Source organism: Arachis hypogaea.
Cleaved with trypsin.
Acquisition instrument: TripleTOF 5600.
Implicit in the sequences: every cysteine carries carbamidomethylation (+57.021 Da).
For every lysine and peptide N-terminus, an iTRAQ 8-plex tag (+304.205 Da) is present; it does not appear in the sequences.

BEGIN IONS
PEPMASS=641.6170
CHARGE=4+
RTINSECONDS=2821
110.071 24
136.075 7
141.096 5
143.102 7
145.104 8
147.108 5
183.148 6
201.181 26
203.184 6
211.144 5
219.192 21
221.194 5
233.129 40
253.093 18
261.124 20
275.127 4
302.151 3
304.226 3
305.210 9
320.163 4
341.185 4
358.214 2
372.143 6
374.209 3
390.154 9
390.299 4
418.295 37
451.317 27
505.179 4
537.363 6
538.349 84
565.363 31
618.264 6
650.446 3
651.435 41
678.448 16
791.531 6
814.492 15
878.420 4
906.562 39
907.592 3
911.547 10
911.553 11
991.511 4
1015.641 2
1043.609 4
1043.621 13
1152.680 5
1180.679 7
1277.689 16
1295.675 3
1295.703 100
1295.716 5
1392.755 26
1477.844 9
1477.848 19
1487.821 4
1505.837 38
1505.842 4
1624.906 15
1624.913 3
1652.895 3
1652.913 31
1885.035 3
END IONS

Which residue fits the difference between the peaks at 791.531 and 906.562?
Spacing 115.031 -> aspartate (D), residue mass 115.027.

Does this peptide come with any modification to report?
No.

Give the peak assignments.
1295.703 b8; 538.349 y2; 651.435 y3; 233.129 internal-PY-CO; 906.562 b5; 418.295 b1; 1652.913 b11; 565.363 b2; 451.317 y1; 1392.755 b9; 110.071 Imm-H; 261.124 internal-PY; 253.093 internal-DH; 678.448 b3; 1277.689 b8-H2O; 814.492 y4; 1043.621 b6; 911.553 y5; 1477.844 a10; 305.210 whole tag; 390.154 internal-DHH; 1180.679 b7; 136.075 Imm-Y; 183.148 internal-PL-CO; 791.531 b4; 537.363 a2; 1152.680 a7; 211.144 internal-PL; 505.179 internal-DHHD; 1487.821 b10-H2O; 275.127 internal-HH; 1505.842 b10; 390.299 a1; 650.446 a3; 374.209 internal-PYL; 1624.913 a11; 358.214 internal-PLF

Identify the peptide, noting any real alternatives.
1. LFILDHHDPLFPYLSK: 0.99

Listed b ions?
b1, b2, b3, b4, b5, b6, b7, b8, b9, b10 and b11.

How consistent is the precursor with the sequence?
The deviation from the calculated m/z of 641.6188 is -2.8 ppm.

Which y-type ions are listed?
y1, y2, y3, y4 and y5.